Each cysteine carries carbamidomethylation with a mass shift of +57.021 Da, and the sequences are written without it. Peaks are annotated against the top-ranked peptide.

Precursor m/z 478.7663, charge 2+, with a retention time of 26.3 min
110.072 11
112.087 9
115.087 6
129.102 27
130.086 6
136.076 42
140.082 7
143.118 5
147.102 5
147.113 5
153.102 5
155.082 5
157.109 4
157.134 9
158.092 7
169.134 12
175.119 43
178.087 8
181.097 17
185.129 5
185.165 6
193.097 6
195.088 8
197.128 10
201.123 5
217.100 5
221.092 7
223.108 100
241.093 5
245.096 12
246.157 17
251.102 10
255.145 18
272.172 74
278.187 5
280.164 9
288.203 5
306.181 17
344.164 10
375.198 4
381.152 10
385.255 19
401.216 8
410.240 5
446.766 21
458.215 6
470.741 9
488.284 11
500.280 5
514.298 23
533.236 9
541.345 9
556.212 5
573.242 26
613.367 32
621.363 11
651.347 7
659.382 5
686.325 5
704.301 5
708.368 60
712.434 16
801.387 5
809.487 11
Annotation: 112.087 [immonium R-NH3]; 157.109 [y1-H2O]; 158.092 [y1-NH3]; 175.119 [y1]; 181.097 [b2-CH4SO]; 217.100 [a2]; 245.096 [b2]; 255.145 [y2-NH3]; 272.172 [y2]; 280.164 [b3-CH4SO]; 344.164 [b3]; 401.216 [y3]; 446.766 [precursor-CH4SO++]; 514.298 [y4]; 613.367 [y5]; 621.363 [b6-CH4SO]; 712.434 [y6]; 809.487 [y7]
Best match: M[+15.9949]PVVIEPR (confidence 0.99)
Modifications: oxidation on M1; Monoisotopic mass: 955.5161 Da; Intensity explained: 37%; Cleavages seen: 7 of 7; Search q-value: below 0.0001; Residues the ladder does not order: none

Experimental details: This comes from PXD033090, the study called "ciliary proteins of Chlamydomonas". The sample under study is from Chlamydomonas reinhardtii. Enzymatic digestion was performed using trypsin. Acquisition details: instrument Q Exactive HF, fragmentation HCD.